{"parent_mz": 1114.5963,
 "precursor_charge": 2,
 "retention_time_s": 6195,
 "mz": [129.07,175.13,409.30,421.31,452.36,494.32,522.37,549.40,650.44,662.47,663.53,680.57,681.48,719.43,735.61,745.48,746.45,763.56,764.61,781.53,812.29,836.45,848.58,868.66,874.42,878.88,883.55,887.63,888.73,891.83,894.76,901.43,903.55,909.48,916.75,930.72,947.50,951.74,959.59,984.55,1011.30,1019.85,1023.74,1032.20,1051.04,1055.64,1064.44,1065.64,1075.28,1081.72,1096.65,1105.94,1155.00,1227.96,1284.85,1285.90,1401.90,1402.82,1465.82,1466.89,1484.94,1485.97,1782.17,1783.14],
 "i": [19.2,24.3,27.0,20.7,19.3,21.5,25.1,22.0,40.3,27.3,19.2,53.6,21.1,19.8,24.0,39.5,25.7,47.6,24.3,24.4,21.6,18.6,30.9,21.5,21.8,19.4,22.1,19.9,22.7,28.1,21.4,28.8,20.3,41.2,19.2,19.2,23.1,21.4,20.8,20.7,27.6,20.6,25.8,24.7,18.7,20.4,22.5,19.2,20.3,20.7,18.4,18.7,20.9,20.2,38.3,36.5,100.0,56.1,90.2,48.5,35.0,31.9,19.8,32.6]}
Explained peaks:
mz,ion
175.13,y1
984.55,y7
1465.82,y12
1064.44,y18^2
409.30,b4
522.37,b5
650.44,b6
763.56,b7
959.59,b9
745.48,b7-H2O
494.32,a5
735.61,a7
1055.64,y8 or b10-NH3
1105.94,prec-H2O^2
764.61,b7 M+1
1466.89,y12 M+1
Interpretation: TPPLLQIPVLTAPEYC(cam)LM(ox)R
Confidence in the match: 0.99
Other contenders: nothing close
Modifications: carbamidomethylation on C16 and oxidation on M18 | Precursor mass error: +1.6 ppm | Explained intensity: 29% | Protein match: Uncharacterized protein (TGME49_276890, A0A125YIQ5) | Location: 279-297 | Precursor neutral mass: 2227.178 Da

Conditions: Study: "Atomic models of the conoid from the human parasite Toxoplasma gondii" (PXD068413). The origin of the sample is Toxoplasma gondii. The peptides result from digestion with trypsin. The instrument in this experiment was Orbitrap Eclipse. The fragment scans are low resolution (about ±0.5 m/z).